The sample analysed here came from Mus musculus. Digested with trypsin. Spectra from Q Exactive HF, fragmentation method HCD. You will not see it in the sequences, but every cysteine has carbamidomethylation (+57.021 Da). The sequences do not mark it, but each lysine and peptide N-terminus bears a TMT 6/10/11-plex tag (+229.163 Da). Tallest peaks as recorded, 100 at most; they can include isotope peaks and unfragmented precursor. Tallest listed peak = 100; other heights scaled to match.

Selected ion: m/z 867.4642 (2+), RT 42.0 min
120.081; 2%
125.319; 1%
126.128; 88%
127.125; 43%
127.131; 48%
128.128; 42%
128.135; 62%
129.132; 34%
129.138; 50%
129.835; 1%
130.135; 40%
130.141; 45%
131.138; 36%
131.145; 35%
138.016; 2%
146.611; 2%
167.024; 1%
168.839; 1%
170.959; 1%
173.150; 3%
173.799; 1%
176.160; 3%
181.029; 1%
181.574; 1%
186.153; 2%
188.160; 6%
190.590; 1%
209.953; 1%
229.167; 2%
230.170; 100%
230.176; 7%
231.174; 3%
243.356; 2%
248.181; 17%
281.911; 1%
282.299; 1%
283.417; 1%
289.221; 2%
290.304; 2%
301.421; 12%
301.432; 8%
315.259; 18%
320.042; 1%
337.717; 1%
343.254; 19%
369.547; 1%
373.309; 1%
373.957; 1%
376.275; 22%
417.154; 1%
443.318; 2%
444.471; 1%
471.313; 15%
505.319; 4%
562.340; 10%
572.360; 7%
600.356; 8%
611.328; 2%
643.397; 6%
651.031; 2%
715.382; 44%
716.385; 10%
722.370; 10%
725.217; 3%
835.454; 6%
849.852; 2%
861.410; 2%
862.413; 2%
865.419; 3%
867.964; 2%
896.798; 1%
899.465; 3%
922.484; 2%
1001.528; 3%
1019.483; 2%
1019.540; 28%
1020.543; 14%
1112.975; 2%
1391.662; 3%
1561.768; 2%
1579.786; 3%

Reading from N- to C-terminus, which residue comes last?
K, lysine.

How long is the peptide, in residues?
Peptide length = 11 residues.

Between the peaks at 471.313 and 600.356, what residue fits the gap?
Spacing 129.043 -> glutamate (E), residue mass 129.043.

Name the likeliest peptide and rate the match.
IQEDPSLCGEK
Assignment confidence: 0.99
Alternatives: none close

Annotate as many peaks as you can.
y1 376.275, y2 505.319, y3 562.340, y4 722.370, y5 835.454, y6 922.484, y7 1019.540, y10 1391.662, b1 343.254, b2 471.313, b3 600.356, b4 715.382, b6 899.465, y7-H2O 1001.528, a1 315.259, a2 443.318, a3 572.360, intact tag 230.170, reporter ion 126.128, reporter ion 127.125, reporter ion 127.131, reporter ion 128.128, reporter ion 128.135, reporter ion 129.132, reporter ion 129.138, reporter ion 130.135, reporter ion 130.141, reporter ion 131.138, reporter ion 131.145, intact tag+i 231.174, b4+i 716.385, y7+i 1020.543

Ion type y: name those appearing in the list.
y1, y2, y3, y4, y5, y6, y7 and y10.

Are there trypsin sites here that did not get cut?
No missed cleavages.

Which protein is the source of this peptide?
COMM domain-containing protein 9 (Commd9, Q8K2Q0), residues 153 to 163.

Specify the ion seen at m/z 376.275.
The peak at m/z 376.275 comes from y1, that is, the last residue (K), charge 1+.